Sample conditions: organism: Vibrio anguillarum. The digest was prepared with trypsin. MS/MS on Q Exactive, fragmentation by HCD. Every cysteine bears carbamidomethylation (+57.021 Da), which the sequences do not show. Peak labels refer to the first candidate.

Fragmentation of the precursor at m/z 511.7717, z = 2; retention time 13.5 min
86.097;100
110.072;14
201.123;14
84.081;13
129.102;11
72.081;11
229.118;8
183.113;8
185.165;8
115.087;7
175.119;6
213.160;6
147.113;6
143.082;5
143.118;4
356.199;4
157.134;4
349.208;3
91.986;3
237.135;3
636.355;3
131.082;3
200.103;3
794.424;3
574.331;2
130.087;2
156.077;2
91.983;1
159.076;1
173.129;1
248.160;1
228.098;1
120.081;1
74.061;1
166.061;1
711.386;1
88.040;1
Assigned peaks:
mz,ion
86.097,imm L/I
201.123,a2
84.081,imm K-NH3
129.102,y1-H2O
229.118,b2
147.113,y1
349.208,y3
636.355,y6
131.082,internal-GT-CO
794.424,y8
130.087,y1-NH3
159.076,internal-GT
248.160,y2
74.061,imm T
88.040,imm D
Possible sequences:
#1 LDGTSSLTTK, probability 0.99
Formula: C42H75N11O18 | Calculated monoisotopic mass: 1021.5292 Da | Precursor mass error: -0.3 ppm | Intensity explained: 64% | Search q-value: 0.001 | Precursor neutral mass: 1021.529 Da | Order taken from the database: L1-D2, G3-T4, S5-L7